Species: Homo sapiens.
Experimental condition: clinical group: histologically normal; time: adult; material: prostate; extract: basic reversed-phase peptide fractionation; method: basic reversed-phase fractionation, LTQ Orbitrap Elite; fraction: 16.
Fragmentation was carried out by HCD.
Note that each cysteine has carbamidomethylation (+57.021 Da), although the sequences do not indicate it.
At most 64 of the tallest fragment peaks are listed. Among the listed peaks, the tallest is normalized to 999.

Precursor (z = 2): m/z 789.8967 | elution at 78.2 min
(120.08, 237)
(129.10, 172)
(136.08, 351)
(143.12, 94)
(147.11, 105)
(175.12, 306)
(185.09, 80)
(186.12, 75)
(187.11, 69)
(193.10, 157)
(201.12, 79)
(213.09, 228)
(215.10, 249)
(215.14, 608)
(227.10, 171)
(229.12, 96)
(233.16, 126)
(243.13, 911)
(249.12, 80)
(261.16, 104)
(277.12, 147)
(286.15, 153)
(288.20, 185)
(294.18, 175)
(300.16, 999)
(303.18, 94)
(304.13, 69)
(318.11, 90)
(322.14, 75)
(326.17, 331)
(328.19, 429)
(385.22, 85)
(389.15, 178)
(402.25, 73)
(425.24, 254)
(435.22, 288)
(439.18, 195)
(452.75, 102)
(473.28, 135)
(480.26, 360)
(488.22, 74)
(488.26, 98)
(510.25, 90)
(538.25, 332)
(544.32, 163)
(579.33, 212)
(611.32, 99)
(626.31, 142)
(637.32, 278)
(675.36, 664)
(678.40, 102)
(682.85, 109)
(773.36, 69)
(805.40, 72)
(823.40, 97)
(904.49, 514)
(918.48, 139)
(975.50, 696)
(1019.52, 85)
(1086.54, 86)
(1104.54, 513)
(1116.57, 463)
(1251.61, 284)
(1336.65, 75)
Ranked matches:
1) VDLFEGKDMAAVQR 90%
PTMs: none
Calculated mass: 1577.7872 Da
Explained intensity: 36%
Bond coverage: 11 of 13
Measured neutral mass: 1577.779 Da
Order not fixed by the main ion series: V1-D2, K7-D8
Fragment assignments: F immonium = 120.08 | y1 = 175.12 | a2 = 187.11 | b2 = 215.10 | y2-NH3 = 286.15 | y2 = 303.18 | int. DMA = 318.11 | b3 = 328.19 | y3-NH3 = 385.22 | int. DMAA = 389.15 | y3 = 402.25 | y4 = 473.28 | y9^2 = 488.26 | y5 = 544.32 | y11^2 = 626.31 | y6 = 675.36 | y12^2 = 682.85 | y7-NH3 = 773.36 | y8 = 918.48 | y9 = 975.50 | y10-H2O = 1086.54 | y10 = 1104.54 | y11 = 1251.61